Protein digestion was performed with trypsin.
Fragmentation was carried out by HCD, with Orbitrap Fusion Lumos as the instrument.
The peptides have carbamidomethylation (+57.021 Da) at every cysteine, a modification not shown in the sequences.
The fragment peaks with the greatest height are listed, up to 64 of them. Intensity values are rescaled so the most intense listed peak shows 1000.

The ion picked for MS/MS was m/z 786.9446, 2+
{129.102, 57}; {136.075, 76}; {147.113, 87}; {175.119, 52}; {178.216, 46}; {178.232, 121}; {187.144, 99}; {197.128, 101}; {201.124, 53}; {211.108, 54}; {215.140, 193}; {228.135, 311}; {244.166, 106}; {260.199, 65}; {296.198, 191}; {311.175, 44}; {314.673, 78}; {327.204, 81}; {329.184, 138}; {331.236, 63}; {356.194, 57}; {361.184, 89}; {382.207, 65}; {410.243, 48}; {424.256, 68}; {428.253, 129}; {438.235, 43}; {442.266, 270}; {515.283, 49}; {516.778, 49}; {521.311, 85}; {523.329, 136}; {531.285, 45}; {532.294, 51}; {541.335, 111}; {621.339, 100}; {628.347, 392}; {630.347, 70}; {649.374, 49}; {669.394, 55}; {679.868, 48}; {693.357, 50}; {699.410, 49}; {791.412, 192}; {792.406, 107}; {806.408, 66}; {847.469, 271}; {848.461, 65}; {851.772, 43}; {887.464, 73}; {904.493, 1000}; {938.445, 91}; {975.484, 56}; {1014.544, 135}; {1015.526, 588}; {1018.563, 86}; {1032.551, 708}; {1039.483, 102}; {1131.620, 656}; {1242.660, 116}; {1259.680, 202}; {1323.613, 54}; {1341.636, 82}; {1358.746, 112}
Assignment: ITVQVQGPTQNFIK
P(correct): 0.99
Modified residues: none
Elemental formula: C71H117N19O21
Theoretical neutral mass: 1571.8671 Da
Matched intensity: 73%
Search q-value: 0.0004
Observed mass: 1571.875 Da
Residues whose order the peaks leave open: I1-T2, P8-T9, N11-F12
Explained peaks:
{129.102, 57} "y1-H2O"; {136.075, 76} "?"; {147.113, 87} "y1"; {175.119, 52} "?"; {178.216, 46} "?"; {178.232, 121} "?"; {187.144, 99} "a2"; {197.128, 101} "b2-H2O"; {201.124, 53} "int TV"; {211.108, 54} "?"; {215.140, 193} "b2"; {228.135, 311} "int VQ"; {244.166, 106} "?"; {260.199, 65} "y2"; {296.198, 191} "b3-H2O"; {311.175, 44} "?"; {314.673, 78} "?"; {327.204, 81} "int VQV"; {329.184, 138} "int TVQ"; {331.236, 63} "?"; {356.194, 57} "int QVQ"; {361.184, 89} "?"; {382.207, 65} "int VQGP"; {410.243, 48} "?"; {424.256, 68} "b4-H2O"; {428.253, 129} "int TVQV"; {438.235, 43} "?"; {442.266, 270} "b4"; {515.283, 49} "?"; {516.778, 49} "y9++"; {521.311, 85} "y4"; {523.329, 136} "b5-H2O"; {531.285, 45} "?"; {532.294, 51} "?"; {541.335, 111} "b5"; {621.339, 100} "y11-H2O++"; {628.347, 392} "?"; {630.347, 70} "y11++"; {649.374, 49} "y5"; {669.394, 55} "b6"; {679.868, 48} "?"; {693.357, 50} "?"; {699.410, 49} "?"; {791.412, 192} "?"; {792.406, 107} "?"; {806.408, 66} "?"; {847.469, 271} "y7"; {848.461, 65} "?"; {851.772, 43} "?"; {887.464, 73} "y8-NH3"; {904.493, 1000} "y8"; {938.445, 91} "?"; {975.484, 56} "?"; {1014.544, 135} "y9-H2O"; {1015.526, 588} "y9-NH3"; {1018.563, 86} "?"; {1032.551, 708} "y9"; {1039.483, 102} "?"; {1131.620, 656} "y10"; {1242.660, 116} "y11-NH3"; {1259.680, 202} "y11"; {1323.613, 54} "?"; {1341.636, 82} "?"; {1358.746, 112} "y12"